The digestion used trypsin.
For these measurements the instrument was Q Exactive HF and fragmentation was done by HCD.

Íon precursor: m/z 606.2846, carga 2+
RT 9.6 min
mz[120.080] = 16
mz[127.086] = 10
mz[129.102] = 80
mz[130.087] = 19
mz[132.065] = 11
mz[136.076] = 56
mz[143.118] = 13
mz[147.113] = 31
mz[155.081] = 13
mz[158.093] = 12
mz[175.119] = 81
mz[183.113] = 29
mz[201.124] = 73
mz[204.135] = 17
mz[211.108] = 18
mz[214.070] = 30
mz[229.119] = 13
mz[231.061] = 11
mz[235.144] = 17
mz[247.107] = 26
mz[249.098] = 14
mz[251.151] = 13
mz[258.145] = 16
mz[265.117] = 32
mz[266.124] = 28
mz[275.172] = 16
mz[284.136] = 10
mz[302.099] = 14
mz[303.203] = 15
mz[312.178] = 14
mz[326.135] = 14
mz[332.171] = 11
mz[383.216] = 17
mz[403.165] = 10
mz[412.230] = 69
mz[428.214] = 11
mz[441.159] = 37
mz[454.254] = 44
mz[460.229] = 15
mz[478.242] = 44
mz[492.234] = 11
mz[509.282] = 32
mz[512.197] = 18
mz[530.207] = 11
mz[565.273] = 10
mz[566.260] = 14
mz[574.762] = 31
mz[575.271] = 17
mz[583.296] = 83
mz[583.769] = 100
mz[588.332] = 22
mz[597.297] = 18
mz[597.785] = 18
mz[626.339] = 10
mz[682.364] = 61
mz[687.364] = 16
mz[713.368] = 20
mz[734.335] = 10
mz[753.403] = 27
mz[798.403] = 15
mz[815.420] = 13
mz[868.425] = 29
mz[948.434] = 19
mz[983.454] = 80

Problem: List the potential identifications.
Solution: EVDDAVEAAHR
Match confidence: 0.99
Also possible: n/a

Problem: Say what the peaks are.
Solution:
158.093: y1-NH3
175.119: y1
201.124: a2
211.108: b2-H2O
229.119: b2
302.099: int. DDA
312.178: y2
326.135: b3-H2O
383.216: y3
441.159: b4-H2O
454.254: y4
492.234: y9²⁺
512.197: b5-H2O
530.207: b5
583.296: y5
682.364: y6
753.403: y7
868.425: y8
983.454: y9

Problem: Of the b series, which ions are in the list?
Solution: b2 and b5.

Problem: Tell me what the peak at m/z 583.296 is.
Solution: That's y5 at m/z 583.296, in other words the last 5 residues (EAAHR), charge 1+.

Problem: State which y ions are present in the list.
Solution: y1, y2, y3, y4, y5, y6, y7, y8 and y9.

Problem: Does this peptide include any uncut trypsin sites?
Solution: No, none.